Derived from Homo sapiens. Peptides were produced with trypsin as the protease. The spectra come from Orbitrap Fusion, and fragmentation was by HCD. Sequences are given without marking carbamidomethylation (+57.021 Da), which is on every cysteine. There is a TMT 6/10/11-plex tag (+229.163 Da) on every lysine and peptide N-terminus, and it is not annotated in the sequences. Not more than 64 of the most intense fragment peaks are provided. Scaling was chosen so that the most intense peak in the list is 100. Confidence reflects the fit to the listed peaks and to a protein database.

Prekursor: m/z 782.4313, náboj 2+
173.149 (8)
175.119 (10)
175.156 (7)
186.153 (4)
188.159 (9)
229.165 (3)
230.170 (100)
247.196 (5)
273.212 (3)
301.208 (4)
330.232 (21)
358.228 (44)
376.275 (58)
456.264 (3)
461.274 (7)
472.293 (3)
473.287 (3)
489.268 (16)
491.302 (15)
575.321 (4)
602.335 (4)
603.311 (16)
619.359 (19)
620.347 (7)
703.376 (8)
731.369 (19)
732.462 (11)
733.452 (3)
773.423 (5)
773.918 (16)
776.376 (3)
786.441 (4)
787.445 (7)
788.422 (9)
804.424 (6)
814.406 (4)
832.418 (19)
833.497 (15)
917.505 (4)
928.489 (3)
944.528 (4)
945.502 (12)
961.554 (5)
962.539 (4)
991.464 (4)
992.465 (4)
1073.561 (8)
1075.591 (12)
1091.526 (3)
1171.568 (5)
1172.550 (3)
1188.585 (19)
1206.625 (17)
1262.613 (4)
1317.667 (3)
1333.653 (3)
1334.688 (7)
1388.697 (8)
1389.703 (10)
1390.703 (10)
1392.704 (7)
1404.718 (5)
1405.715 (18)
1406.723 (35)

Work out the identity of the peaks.
y1 +K: 376.275
y2 +D: 491.302
y3 +Q: 619.359
y5 +TL: 833.497
y6 +Q: 961.554
y7 +N: 1075.591
y8 +M: 1206.625
b1 +Q: 358.228
b2 +M: 489.268
b3 +N: 603.311
b4 +Q: 731.369
b5 +T: 832.418
b6 +L: 945.502
b7 +Q: 1073.561
b8 +D: 1188.585
y2-H2O: 473.287
y3-NH3: 602.335
y6-NH3: 944.528
b5-H2O: 814.406
b8-NH3: 1171.568
a1: 330.232
a2: 461.274
a3: 575.321
a4: 703.376
a5: 804.424
a6: 917.505
p-H2O^2+: 773.423
p-NH3^2+: 773.918
cleaved tag: 230.170

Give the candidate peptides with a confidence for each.
1. QMNQTLQDK (secure, 99%)